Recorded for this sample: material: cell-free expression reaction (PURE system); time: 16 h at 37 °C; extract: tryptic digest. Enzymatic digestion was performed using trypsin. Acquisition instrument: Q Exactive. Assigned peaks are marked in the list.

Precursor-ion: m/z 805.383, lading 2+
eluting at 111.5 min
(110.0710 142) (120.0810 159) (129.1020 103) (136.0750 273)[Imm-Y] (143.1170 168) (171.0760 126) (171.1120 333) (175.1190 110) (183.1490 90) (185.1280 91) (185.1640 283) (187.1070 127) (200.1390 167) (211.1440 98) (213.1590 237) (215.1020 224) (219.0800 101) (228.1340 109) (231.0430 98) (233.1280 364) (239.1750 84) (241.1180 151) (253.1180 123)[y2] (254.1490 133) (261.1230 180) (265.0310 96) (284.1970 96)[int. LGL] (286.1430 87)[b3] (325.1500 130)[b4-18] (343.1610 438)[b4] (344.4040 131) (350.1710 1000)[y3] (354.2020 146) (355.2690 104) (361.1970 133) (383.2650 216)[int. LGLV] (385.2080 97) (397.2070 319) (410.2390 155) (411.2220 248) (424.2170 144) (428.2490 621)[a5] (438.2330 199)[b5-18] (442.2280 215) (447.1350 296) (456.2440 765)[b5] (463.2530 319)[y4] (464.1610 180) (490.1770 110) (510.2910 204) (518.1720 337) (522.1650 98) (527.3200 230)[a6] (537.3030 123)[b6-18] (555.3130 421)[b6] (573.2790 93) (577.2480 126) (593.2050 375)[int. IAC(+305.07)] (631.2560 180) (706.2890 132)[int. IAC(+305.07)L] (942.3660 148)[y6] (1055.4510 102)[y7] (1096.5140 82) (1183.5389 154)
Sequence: GDLGLVIAC(+305.07)LPYA
Est. probability: 0.90
Also possible: none found
Mods: glutathionylation on C9; Formula: C70H112N16O23S2; Theoretical neutral mass: 1608.7528 Da; Bond coverage: 8 of 12; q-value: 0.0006; Precursor neutral mass: 1608.751 Da; Stretches of unproven order: G1-L3, A8-C9, Y12-A13